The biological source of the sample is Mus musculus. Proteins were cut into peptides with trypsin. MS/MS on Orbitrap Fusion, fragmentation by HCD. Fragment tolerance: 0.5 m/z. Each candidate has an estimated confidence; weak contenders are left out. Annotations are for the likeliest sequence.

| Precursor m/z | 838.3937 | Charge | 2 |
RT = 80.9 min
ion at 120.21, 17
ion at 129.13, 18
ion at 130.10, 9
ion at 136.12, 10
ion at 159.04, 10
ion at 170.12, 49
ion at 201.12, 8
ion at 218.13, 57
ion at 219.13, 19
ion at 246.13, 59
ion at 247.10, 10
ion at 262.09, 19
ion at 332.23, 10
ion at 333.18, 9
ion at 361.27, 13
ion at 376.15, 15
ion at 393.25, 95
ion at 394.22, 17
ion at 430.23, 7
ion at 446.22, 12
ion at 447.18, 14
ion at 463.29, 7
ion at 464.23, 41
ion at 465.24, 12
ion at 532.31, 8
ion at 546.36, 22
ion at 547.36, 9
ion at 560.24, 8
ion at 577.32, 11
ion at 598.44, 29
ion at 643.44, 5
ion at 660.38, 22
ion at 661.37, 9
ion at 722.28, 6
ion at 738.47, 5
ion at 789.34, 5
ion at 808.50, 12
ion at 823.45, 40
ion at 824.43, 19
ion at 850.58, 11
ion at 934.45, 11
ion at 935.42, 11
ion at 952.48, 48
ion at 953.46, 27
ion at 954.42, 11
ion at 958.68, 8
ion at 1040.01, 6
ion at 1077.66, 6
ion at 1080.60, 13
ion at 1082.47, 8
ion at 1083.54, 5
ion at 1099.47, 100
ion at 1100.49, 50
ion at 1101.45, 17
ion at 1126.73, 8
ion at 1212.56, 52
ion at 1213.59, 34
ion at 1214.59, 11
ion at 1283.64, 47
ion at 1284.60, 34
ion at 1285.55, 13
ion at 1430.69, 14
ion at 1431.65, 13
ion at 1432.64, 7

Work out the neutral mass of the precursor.
A neutral mass of 1674.773 Da follows from (m/z − 1.00728) × 2.

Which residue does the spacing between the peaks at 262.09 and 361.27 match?
The separation is 99.18, consistent with valine (V) at residue mass 99.07.

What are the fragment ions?
262.09 y2 +DK, 361.27 y3 +V, 546.36 y5 +GQ, 660.38 y6 +N, 823.45 y7 +Y, 952.48 y8 +E, 1099.47 y9 +F, 1212.56 y10 +L, 1283.64 y11 +A, 1430.69 y12 +F, 246.13 b2 +NM, 393.25 b3 +F, 464.23 b4 +A, 577.32 b5 +L, 129.13 y1-H2O, 643.44 y6-NH3, 934.45 y8-H2O, 935.42 y8-NH3, 1082.47 y9-NH3, 376.15 b3-NH3, 446.22 b4-H2O, 447.18 b4-NH3, 560.24 b5-NH3, 218.13 a2, 120.21 immonium F, 136.12 immonium Y, 394.22 b3 13C, 465.24 b4 13C, 547.36 y5 13C, 661.37 y6 13C, 824.43 y7 13C, 953.46 y8 13C, 1083.54 y9-NH3 13C, 1100.49 y9 13C, 1213.59 y10 13C, 1284.60 y11 13C, 1431.65 y12 13C

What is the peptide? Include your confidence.
NMFALFEYNGQVDK, 99%

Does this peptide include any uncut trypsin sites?
None present.

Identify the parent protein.
Unconventional myosin-X (Myo10, F8VQB6), residues 1744 to 1757.

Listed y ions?
y2, y3, y5, y6, y7, y8, y9, y10, y11 and y12.

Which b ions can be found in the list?
b2, b3, b4 and b5.